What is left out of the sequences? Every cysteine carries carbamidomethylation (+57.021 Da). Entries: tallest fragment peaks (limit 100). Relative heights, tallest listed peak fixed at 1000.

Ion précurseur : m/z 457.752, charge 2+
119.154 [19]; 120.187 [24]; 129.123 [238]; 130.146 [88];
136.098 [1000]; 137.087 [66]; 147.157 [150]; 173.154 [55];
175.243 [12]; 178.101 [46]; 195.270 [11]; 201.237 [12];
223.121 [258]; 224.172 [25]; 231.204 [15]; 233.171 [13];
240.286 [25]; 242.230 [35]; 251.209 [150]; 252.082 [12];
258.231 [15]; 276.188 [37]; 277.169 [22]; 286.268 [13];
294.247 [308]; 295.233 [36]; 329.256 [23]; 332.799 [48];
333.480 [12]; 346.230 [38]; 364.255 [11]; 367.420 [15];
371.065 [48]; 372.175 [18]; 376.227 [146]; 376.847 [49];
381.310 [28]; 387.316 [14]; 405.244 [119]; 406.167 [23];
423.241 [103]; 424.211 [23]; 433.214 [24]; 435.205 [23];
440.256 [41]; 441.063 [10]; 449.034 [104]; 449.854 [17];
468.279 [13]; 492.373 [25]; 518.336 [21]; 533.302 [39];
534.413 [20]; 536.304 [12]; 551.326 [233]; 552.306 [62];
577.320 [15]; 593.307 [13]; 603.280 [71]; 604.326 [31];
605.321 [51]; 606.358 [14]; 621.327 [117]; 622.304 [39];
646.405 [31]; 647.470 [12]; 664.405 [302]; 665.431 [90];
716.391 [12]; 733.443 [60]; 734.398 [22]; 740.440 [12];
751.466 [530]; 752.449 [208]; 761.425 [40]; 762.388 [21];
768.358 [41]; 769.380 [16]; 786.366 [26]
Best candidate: YSIKEFK [90%]
Chemical formula: C44H67N9O12
Calculated mass: 913.4909 Da
Intensity explained: 15%
Neutral mass: 913.489 Da
Order not fixed by the main ion series: K4-E5, F6-K7
Annotated peaks: 376.23 y6++ | 533.30 y4-H2O | 551.33 y4 | 621.33 b5 | 646.41 y5-H2O | 664.41 y5 | 734.40 y6-NH3

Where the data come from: Sample conditions: run type: standard. Fragmented by HCD. No biological sample was used; the peptides were synthesised.